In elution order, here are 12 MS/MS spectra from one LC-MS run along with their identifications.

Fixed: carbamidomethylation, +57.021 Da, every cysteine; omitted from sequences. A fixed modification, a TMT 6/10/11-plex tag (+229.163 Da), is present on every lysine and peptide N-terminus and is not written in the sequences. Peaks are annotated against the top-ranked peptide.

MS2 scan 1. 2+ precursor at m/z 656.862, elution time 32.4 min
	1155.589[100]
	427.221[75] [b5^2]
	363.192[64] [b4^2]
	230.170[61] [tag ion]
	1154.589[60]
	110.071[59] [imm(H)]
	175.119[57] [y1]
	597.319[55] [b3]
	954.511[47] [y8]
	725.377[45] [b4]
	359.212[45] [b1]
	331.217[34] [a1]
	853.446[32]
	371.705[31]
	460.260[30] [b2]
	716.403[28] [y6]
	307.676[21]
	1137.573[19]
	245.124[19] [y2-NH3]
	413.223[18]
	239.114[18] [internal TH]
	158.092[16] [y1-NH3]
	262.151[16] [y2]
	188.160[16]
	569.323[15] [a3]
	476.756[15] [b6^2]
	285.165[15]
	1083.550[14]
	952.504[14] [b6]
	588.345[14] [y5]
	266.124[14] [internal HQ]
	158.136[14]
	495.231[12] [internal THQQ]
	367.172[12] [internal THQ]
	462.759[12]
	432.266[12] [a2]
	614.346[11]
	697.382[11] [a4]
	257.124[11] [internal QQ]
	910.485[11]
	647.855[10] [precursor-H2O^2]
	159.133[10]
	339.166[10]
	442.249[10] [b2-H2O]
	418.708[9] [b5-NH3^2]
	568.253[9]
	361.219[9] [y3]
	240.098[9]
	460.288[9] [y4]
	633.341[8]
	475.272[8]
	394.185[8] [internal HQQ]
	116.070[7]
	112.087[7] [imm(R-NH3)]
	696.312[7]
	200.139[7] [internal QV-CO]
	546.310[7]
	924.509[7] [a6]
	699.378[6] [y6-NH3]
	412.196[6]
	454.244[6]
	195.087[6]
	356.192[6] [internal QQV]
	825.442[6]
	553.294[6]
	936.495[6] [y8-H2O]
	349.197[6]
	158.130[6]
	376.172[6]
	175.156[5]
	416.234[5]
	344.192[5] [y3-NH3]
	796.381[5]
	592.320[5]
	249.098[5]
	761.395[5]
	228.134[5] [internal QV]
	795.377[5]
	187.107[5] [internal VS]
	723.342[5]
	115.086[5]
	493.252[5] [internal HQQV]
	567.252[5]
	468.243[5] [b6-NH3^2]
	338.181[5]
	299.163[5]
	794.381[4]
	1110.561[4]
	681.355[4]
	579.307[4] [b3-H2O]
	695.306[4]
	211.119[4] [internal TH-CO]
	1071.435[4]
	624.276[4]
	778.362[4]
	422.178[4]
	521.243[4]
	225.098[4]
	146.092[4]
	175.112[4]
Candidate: ETHQQVVSR (firm)
Molecular formula: C52[13C]4H94N17[15N]O18
Intensity explained: 60%

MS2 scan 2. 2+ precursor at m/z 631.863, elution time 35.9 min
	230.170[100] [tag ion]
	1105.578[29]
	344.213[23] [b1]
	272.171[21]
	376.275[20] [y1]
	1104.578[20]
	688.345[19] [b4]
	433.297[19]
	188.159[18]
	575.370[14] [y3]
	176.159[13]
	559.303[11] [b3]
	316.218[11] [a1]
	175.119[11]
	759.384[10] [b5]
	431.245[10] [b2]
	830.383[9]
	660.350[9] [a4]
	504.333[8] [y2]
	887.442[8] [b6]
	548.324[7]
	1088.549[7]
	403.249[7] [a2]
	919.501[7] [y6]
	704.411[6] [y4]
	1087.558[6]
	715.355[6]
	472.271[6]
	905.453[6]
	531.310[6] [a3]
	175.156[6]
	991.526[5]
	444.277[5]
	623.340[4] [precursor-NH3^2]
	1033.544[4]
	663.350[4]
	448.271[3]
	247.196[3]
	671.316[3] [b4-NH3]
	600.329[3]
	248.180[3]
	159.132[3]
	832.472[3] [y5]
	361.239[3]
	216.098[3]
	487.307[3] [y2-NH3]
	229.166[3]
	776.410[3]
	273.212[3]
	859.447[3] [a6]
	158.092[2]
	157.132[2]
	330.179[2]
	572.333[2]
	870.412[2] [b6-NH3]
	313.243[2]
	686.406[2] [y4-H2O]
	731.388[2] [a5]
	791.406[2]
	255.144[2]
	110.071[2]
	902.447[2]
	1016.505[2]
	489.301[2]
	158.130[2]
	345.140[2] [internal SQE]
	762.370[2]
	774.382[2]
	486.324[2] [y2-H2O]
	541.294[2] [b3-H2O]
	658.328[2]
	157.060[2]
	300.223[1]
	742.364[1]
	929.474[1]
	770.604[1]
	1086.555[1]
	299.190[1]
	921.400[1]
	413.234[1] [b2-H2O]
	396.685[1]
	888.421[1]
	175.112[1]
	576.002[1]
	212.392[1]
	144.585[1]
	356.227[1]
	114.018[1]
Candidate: NSQEAQK (good)
Molecular formula: C47[13C]8H93N13[15N]2O18
Intensity explained: 52%
Probably co-isolated: NQQDDGK (2+, m/z 631.84): 433.297: y2, 472.271: b2, 548.324: y3, 600.329: b3, 663.350: y4, 715.355: b4, 791.406: y5, 830.383: b5

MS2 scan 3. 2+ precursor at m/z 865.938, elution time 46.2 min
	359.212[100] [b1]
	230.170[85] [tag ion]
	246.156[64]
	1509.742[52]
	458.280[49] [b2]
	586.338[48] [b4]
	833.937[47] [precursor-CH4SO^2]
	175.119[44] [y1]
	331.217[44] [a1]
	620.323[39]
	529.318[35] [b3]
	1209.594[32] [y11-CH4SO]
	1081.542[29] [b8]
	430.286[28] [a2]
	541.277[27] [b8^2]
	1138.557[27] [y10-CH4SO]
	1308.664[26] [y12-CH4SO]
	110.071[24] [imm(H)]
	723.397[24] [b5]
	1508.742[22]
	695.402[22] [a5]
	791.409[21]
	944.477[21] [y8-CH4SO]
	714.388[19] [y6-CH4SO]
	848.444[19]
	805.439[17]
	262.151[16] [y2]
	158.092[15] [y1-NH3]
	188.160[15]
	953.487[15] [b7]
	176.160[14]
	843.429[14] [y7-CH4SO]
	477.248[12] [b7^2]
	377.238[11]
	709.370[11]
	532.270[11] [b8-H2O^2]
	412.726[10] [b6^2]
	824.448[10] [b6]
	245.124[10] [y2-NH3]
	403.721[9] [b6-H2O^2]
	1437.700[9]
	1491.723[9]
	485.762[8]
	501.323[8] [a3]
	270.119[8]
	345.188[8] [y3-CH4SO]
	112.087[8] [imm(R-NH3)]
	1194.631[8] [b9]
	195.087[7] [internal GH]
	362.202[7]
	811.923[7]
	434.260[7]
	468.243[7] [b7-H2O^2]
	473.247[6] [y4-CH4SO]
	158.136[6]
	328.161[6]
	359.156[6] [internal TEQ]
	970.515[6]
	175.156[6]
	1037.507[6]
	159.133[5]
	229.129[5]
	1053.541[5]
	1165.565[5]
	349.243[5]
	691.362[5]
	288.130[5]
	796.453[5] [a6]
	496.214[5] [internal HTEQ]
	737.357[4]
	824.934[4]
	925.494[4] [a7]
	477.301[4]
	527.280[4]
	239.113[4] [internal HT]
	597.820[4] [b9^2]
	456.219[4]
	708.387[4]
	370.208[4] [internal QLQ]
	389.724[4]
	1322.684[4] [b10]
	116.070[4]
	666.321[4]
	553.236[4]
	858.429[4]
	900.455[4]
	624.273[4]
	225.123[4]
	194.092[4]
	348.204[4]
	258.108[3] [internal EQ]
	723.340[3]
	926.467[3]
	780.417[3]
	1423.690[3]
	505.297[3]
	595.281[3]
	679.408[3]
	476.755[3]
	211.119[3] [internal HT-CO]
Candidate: EVAGHTEQLQM(+15.99)SR (firm)
Molecular formula: C68[13C]4H120N21[15N]O25S
Intensity explained: 66%

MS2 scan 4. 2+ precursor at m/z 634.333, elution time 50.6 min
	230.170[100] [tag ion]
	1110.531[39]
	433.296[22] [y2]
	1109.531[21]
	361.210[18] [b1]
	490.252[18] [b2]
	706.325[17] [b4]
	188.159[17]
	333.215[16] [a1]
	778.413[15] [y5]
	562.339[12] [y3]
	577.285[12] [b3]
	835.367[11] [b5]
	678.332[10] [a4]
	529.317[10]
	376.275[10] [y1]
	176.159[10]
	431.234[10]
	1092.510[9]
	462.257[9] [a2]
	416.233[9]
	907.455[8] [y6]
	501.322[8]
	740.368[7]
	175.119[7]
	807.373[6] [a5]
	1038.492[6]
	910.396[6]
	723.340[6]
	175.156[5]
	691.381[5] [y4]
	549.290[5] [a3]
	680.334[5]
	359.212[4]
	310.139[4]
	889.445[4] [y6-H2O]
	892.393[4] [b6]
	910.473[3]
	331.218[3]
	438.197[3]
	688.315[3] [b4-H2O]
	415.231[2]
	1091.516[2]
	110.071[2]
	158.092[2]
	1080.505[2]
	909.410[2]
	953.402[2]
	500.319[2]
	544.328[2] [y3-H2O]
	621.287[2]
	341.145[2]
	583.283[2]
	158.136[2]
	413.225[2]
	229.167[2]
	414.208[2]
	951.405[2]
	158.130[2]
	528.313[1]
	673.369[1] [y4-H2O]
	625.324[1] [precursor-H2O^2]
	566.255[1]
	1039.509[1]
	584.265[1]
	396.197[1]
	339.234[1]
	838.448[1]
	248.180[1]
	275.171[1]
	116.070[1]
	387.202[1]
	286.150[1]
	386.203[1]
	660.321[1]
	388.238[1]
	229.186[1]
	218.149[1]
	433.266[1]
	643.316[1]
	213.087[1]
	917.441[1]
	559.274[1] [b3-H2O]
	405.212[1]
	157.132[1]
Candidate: MESEEGK (firm)
Molecular formula: C47[13C]8H92N10[15N]2O19S
Intensity explained: 55%
Probably co-isolated: EGIPPDQQR (2+, m/z 634.84): 175.119: y1, 416.233: b2, 431.234: y3, 529.317: b3, 643.316: y5, 740.368: y6, 838.448: b6, 910.473: y8

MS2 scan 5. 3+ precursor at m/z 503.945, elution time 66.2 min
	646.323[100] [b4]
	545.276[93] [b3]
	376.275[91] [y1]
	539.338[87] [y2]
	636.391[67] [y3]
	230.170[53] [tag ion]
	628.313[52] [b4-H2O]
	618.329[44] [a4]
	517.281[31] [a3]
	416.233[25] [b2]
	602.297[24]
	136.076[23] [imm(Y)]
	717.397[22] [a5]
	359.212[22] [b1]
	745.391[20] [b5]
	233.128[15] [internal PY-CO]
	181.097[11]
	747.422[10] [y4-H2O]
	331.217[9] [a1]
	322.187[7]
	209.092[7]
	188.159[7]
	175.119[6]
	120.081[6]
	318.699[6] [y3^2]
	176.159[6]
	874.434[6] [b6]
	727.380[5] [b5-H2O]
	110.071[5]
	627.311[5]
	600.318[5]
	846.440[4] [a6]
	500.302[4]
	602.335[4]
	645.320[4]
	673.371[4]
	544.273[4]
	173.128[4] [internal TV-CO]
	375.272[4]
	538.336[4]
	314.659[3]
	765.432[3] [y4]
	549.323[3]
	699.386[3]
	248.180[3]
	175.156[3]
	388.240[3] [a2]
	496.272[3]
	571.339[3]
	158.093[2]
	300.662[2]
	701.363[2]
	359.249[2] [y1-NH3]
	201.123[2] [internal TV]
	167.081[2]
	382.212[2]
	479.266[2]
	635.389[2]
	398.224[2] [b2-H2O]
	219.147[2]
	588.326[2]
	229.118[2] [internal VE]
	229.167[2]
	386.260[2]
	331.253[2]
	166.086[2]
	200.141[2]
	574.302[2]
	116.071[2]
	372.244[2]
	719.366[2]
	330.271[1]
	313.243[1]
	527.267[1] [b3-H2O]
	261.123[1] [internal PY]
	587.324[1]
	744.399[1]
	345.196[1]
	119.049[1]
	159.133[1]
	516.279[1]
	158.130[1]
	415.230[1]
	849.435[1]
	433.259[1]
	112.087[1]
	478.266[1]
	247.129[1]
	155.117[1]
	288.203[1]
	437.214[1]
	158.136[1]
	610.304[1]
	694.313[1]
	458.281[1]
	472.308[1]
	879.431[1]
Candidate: EGETVEPYK (firm)
Molecular formula: C62[13C]8H110N12[15N]2O22
Intensity explained: 80%

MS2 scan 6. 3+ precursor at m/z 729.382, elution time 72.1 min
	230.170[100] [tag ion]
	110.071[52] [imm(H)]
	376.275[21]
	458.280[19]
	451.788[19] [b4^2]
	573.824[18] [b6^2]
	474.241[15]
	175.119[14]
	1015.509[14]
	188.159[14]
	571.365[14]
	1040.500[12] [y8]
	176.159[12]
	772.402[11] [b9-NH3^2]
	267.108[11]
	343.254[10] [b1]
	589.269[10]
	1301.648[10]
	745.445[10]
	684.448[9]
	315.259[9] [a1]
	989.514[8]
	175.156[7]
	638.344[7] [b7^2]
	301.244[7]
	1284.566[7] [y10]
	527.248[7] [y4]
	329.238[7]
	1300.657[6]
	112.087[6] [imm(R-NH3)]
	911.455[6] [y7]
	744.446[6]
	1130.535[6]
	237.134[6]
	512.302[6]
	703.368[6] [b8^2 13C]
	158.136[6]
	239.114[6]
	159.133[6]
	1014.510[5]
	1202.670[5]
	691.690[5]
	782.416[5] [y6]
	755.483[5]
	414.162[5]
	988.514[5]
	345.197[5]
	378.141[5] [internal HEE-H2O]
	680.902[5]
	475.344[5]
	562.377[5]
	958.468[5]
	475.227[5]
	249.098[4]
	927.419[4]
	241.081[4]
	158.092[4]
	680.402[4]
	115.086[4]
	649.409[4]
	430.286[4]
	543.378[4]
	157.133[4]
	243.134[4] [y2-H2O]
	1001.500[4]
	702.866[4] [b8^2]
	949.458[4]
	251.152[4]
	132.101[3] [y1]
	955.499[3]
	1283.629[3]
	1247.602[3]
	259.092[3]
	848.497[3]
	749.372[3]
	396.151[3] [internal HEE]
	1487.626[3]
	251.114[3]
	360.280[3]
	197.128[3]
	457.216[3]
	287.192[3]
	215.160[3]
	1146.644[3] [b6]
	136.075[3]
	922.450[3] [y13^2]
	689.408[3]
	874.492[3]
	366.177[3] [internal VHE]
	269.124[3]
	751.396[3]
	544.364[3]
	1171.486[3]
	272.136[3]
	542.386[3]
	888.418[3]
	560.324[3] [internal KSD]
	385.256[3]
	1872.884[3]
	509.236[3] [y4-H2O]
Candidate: LKSDEDEERVHEEL (firm)
Molecular formula: C87[13C]8H154N22[15N]2O34
Intensity explained: 41%

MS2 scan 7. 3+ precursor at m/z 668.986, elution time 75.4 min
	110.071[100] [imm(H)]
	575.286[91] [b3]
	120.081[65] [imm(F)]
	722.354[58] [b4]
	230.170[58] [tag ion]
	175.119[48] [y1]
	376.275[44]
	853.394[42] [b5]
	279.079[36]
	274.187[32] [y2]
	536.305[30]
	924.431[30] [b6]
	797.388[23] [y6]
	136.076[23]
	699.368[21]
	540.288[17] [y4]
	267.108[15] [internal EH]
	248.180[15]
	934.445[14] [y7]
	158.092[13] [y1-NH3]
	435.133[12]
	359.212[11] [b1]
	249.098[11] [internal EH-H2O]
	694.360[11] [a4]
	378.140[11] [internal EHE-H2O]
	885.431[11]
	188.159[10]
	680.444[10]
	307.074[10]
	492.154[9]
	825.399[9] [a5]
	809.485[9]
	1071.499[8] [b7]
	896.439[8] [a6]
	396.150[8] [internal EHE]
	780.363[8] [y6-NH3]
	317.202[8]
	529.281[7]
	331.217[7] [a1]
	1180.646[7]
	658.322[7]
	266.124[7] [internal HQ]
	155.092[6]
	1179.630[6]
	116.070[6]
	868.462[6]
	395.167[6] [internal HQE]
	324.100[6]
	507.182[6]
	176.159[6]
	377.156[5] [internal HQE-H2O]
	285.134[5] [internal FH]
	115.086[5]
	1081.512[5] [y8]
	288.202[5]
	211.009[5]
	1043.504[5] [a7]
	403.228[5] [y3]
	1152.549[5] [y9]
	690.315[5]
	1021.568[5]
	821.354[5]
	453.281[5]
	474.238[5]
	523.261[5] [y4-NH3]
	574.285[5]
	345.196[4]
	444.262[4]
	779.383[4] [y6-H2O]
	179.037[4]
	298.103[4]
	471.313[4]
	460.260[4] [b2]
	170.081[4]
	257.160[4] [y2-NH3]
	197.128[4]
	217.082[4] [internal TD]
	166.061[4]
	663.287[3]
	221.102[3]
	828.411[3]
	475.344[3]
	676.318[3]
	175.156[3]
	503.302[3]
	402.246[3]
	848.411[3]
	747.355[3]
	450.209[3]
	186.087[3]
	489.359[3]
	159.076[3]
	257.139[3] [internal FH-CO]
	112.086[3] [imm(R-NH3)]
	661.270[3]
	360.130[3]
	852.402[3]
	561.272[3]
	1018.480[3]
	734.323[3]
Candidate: ETDFMAFHQEHEVR (firm)
Molecular formula: C85[13C]4H130N23[15N]O27S
Intensity explained: 63%

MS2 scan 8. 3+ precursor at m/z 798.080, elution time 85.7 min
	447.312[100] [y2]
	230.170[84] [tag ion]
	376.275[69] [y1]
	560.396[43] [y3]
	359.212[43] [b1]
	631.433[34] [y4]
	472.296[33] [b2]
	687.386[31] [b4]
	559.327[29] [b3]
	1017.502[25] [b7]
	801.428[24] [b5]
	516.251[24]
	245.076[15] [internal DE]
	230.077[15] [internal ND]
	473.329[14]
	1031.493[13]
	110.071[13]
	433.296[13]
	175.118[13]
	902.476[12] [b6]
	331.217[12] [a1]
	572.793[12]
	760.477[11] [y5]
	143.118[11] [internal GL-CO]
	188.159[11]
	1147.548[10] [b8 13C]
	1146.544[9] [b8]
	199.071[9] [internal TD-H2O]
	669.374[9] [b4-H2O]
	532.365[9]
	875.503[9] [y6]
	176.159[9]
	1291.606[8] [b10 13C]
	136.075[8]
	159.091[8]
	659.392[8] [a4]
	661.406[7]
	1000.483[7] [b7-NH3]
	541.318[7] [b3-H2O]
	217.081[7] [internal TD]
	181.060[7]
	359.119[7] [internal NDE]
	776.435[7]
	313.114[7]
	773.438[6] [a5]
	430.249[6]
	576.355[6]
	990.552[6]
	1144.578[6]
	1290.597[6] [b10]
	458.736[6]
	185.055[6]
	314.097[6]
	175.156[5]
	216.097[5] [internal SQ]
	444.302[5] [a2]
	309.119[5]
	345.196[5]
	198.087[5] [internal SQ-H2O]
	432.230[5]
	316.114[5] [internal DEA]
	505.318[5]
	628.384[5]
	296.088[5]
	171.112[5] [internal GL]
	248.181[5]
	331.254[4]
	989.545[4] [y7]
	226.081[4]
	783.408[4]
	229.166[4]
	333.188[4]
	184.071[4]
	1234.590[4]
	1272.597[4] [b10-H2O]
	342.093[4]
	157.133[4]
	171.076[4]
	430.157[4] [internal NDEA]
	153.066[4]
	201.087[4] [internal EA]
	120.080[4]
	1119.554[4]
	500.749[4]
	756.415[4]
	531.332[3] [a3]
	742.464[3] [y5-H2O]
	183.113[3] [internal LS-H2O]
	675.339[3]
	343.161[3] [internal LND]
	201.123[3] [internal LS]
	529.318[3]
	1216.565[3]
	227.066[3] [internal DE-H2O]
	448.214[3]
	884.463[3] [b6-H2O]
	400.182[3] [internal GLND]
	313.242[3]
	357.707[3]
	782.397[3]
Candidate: ELSQNTDESGLNDEAIAK (firm)
Molecular formula: C94[13C]8H168N24[15N]2O39
Intensity explained: 69%

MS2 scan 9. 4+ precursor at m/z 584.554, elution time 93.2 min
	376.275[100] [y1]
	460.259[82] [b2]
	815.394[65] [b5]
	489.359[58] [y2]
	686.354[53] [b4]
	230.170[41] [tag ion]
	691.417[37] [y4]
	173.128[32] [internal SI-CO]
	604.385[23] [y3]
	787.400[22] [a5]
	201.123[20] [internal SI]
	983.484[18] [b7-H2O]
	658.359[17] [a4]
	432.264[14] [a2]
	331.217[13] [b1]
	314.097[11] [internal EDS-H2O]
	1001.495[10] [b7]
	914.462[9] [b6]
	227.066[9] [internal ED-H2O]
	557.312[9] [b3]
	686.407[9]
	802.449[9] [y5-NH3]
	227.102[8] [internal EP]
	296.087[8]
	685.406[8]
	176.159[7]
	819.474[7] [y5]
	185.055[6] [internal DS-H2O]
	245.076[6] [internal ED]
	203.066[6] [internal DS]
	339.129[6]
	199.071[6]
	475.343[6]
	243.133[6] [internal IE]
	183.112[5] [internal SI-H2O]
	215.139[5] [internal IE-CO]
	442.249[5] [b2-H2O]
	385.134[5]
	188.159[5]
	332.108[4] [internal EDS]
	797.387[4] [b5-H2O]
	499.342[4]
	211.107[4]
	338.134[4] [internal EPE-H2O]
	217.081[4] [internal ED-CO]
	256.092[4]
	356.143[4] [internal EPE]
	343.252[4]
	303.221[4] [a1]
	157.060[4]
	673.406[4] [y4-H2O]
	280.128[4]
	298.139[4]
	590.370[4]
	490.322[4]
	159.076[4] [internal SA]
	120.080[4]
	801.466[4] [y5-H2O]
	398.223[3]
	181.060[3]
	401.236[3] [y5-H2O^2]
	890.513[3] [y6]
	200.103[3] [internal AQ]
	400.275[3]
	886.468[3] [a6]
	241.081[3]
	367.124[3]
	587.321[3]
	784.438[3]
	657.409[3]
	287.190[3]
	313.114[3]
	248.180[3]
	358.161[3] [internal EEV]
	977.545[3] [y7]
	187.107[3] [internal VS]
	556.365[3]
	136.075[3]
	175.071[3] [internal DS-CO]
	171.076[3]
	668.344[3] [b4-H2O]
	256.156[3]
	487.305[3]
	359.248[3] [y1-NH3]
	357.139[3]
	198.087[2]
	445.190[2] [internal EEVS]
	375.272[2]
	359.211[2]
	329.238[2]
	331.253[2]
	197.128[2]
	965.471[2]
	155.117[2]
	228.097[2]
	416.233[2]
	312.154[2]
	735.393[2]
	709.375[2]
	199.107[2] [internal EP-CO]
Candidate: TEPEEVSIEDSAQSDLK (firm)
Molecular formula: C93[13C]8H165N21[15N]2O39
Intensity explained: 81%

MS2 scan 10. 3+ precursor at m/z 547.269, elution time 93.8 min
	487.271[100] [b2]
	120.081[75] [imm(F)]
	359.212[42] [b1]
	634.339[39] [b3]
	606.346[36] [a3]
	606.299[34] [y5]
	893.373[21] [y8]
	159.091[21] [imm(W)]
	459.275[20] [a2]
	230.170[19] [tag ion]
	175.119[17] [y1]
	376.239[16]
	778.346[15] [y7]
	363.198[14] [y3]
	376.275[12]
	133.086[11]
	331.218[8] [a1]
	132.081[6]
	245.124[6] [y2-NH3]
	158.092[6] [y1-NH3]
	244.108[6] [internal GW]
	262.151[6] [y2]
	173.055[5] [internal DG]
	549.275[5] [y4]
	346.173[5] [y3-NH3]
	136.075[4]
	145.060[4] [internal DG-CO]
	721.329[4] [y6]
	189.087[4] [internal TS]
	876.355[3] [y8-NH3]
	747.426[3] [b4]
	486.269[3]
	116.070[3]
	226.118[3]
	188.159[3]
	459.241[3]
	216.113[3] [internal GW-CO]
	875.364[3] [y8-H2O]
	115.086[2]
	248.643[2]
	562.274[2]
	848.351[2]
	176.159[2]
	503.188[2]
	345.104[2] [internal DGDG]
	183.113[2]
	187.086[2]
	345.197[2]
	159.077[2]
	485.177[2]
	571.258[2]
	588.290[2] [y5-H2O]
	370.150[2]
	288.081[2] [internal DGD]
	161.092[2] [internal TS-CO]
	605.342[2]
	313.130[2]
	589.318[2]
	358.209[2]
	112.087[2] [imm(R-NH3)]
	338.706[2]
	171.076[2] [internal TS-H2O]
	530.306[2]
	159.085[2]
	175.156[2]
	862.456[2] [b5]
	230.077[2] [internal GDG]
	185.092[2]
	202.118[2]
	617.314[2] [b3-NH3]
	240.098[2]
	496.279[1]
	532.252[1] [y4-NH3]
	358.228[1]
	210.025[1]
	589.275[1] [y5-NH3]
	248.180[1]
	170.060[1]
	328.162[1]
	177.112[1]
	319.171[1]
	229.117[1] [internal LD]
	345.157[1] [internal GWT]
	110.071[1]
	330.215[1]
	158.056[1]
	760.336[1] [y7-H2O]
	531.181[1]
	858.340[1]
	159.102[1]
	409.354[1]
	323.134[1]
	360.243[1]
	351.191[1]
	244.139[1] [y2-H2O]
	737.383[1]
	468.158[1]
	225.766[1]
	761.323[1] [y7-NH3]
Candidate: EQFLDGDGWTSR (firm)
Molecular formula: C69[13C]4H107N18[15N]O24
Intensity explained: 80%

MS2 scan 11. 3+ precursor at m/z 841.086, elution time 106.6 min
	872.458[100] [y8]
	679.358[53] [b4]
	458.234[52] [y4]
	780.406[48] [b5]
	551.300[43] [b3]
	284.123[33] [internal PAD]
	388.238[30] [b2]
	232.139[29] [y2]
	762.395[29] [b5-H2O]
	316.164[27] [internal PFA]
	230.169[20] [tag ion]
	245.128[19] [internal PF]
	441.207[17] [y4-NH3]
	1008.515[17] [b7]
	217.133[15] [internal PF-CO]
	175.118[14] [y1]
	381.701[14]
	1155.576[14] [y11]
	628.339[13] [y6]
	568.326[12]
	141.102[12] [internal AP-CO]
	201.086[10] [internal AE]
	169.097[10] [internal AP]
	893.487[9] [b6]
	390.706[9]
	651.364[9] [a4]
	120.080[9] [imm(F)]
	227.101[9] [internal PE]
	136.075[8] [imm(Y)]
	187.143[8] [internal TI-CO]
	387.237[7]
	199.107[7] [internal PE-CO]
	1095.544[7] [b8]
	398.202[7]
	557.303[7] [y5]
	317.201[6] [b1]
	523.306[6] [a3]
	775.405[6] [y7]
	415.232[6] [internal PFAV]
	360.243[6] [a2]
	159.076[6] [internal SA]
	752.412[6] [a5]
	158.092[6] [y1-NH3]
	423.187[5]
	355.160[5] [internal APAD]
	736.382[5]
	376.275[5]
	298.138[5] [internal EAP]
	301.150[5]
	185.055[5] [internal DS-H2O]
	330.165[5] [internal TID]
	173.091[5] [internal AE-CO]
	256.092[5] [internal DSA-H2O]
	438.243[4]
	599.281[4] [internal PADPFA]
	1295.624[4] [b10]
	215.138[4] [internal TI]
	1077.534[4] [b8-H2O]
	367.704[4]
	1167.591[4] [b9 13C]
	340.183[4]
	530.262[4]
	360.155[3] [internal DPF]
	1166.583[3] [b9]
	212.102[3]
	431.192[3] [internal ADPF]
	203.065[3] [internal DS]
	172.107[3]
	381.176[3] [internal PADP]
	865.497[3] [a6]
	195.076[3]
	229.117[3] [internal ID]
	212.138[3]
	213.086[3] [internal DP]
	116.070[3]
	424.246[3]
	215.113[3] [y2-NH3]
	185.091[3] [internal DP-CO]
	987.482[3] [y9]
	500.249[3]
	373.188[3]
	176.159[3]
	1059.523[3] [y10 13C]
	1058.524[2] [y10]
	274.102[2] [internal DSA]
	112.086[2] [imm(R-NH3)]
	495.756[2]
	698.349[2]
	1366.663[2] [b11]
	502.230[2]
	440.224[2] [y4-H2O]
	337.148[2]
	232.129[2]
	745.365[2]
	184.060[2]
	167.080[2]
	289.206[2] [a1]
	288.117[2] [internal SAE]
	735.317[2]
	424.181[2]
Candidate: SAYQTIDSAEAPADPFAVPEGR (firm)
Molecular formula: C108[13C]4H170N27[15N]O38
Intensity explained: 86%

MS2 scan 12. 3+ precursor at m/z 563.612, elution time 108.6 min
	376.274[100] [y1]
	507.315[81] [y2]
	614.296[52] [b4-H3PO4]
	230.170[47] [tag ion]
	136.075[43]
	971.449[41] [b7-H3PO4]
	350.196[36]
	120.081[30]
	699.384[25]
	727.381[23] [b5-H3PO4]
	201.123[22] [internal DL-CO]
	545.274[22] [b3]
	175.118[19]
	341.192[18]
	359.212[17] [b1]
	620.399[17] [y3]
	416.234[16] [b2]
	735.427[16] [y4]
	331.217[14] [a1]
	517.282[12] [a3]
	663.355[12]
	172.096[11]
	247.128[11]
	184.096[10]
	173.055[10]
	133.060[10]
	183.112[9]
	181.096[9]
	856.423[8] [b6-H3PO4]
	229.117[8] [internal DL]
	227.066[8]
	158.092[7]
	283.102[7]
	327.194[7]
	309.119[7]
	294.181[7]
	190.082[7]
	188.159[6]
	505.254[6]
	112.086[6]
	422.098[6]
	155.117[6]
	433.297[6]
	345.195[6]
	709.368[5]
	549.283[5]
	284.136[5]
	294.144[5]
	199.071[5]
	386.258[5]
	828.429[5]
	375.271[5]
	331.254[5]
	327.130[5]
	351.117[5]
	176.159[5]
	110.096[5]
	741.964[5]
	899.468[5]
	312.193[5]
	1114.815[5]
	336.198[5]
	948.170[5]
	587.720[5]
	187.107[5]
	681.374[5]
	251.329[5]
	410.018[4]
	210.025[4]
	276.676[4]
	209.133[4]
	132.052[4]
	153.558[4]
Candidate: EGES(+79.97)LEDLMK (firm)
Molecular formula: C63[13C]8H120N13[15N]2O27PS
Intensity explained: 51%

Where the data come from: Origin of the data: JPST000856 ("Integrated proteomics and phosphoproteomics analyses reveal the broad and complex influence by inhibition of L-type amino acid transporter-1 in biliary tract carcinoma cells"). This sample is of Homo sapiens origin. Four biliary tract cancer cell lines were treated with the LAT1-specific inhibitor JPH203 to examine changes in protein expression and phosphorylation signalling. Treated and control samples of each cell line were labelled with tandem mass tags and analysed as whole proteome and as IMAC-enriched phosphoproteome, each labelled set split into several fractions. The sample: strain: KKU-213; material: biliary tract cancer cells; extract: whole proteome. The digestion used trypsin. Source instrument: Q Exactive.